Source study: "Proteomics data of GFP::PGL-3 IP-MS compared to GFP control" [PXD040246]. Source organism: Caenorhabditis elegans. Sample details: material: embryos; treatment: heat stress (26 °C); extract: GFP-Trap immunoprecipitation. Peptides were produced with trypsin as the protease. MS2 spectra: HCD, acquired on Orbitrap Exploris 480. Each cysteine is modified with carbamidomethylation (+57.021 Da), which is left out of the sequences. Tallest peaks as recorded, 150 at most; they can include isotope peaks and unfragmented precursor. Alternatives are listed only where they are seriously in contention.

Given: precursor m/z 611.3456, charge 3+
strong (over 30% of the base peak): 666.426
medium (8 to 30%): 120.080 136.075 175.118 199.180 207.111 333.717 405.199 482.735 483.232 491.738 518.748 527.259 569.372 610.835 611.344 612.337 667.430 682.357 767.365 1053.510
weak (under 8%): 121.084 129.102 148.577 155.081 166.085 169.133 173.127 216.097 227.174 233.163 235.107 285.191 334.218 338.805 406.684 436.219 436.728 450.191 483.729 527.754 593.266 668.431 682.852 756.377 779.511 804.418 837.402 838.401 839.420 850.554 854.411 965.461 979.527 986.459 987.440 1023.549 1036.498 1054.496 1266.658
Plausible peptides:
1. QSSHLGPFQAIPPVVVR (prob. 90%)
PTMs: none
Molecular formula: C84H134N24O22
Share of listed intensity explained: 60%
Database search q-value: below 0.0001
Protein's organism: Caenorhabditis elegans
Neutral mass: 1831.015 Da
Fragment matches: 120.080 [immonium F], 121.084 [immonium F M+1], 155.081 [internal-GP], 175.118 [y1], 216.097 [b2], 285.191 [y5++], 333.717 [y6++], 334.218 [y6++ M+1], 482.735 [b9-H2O++], 483.232 [b9-H2O++ M+1], 483.729 [b9-H2O++ M+2], 491.738 [b9++], 518.748 [b10-NH3++], 527.259 [b10++], 569.372 [y5], 593.266 [b6-NH3], 611.344 [parent+++], 666.426 [y6], 667.430 [y6 M+1], 668.431 [y6 M+2], 779.511 [y7], 850.554 [y8], 854.411 [b8], 1053.510 [b10]